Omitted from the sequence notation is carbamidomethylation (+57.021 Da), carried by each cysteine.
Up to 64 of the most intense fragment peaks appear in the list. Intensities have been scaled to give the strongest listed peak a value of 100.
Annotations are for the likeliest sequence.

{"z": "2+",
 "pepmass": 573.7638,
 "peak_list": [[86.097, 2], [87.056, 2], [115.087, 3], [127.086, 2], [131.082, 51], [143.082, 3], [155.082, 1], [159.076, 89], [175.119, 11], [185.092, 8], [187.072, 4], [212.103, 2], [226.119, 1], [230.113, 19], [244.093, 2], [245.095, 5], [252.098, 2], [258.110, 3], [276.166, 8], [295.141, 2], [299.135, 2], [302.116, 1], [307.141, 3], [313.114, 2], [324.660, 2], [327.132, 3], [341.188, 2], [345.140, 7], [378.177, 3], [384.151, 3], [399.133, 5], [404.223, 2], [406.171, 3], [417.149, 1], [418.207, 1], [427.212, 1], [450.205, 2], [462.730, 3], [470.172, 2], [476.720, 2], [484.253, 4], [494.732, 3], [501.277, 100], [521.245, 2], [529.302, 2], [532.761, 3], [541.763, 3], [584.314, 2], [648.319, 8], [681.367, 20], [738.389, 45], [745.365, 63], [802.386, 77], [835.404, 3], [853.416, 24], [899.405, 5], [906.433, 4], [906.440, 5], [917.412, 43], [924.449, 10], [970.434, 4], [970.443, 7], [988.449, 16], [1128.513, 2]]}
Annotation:
175.119  y1 +R
276.166  y2 +T
404.223  y3 +Q
501.277  y4 +P
648.319  y5 +M(+15.99)
324.660  y5++
745.365  y6 +P
802.386  y7 +G
917.412  y8 +D
988.449  y9 +A
494.732  y9++
159.076  b2 +SA
230.113  b3 +A
345.140  b4 +D
484.253  y4-NH3
584.314  y5-CH4SO
681.367  y6-CH4SO
738.389  y7-CH4SO
853.416  y8-CH4SO
899.405  y8-H2O
450.205  y8-H2O++
924.449  y9-CH4SO
970.443  y9-H2O
462.730  y9-CH4SO++
521.245  y10-H2O++
212.103  b3-H2O
327.132  b4-H2O
384.151  b5-H2O
131.082  a2
541.763  precursor-CH4SO++
115.087  internal-AA-CO
127.086  internal-GP-CO
143.082  internal-AA
155.082  internal-GP
187.072  internal-AD
226.119  internal-PQ
244.093  internal-ADG
245.095  internal-PM(+15.99)
258.110  internal-AAD
302.116  internal-GPM(+15.99)
Sequences that fit:
#1 SAADGPM(+15.99)PQTR (confidence 0.99)
Formula: C45H75N15O18S
Mass error: -0.4 ppm
Backbone bonds with an ion: 9 of 10
From protein: Elongation factor Tu (tufA, P09591)
Order not fixed by the main ion series: S1-A2

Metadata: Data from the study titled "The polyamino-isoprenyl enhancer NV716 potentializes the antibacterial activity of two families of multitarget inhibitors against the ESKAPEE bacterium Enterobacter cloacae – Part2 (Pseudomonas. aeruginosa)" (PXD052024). The sample was sourced from Pseudomonas aeruginosa BWHPSA046. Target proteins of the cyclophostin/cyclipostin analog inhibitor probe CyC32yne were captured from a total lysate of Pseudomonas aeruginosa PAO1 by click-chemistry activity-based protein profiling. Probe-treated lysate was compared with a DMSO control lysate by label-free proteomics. Sample conditions: strain: PAO1; material: total cell lysate; extract: streptavidin enrichment of desthiobiotin-clicked proteins. Digestion was done with trypsin. Instrument: Q Exactive Plus. Note that fragments of known charge are reported as if singly charged.